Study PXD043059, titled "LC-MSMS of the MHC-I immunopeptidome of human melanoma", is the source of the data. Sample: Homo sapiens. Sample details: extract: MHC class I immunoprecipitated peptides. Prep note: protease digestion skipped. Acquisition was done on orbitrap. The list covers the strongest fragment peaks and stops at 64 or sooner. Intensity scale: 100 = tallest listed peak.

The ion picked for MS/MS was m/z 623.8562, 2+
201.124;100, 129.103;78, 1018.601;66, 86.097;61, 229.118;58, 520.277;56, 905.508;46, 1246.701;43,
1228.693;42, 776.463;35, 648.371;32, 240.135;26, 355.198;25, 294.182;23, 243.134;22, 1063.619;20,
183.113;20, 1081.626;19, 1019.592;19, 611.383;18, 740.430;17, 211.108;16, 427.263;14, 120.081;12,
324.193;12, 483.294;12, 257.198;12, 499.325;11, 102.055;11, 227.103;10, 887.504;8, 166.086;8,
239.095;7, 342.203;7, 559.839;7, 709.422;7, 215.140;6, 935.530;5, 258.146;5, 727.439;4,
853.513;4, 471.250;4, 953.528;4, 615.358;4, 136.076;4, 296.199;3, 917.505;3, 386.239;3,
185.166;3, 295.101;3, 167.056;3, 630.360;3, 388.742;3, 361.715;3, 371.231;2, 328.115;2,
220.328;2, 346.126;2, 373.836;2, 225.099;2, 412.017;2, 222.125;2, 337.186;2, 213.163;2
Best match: EVIEKKPEKF (0.99)
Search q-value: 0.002
Precursor neutral mass: 1245.698 Da
Residues whose order the peaks leave open: E1-V2, P7-E8
Interpreted peaks: 201.124 a2 | 1018.601 y8 | 86.097 immonium L/I | 229.118 b2 | 520.277 y4 | 905.508 y7 | 1246.701 prec | 776.463 y6 | 648.371 y5 | 240.135 EK-H2O internal | 355.198 KPE internal | 294.182 y2 | 243.134 IE internal | 1063.619 b9-H2O | 1081.626 b9 | 211.108 b2-H2O | 120.081 immonium F | 324.193 b3-H2O | 483.294 EKKP internal | 257.198 KK internal | 499.325 IEKK internal | 102.055 a1 | 227.103 PE internal | 887.504 y7-H2O | 166.086 y1 | 342.203 b3 | 709.422 b6-H2O | 215.140 IE-CO internal | 935.530 b8-H2O | 258.146 EK internal | 727.439 b6 | 471.250 b4 | 953.528 b8 | 386.239 EKK internal | 630.360 y5-H2O | 388.742 y6++ | 371.231 IEK internal | 337.186 KPE-H2O internal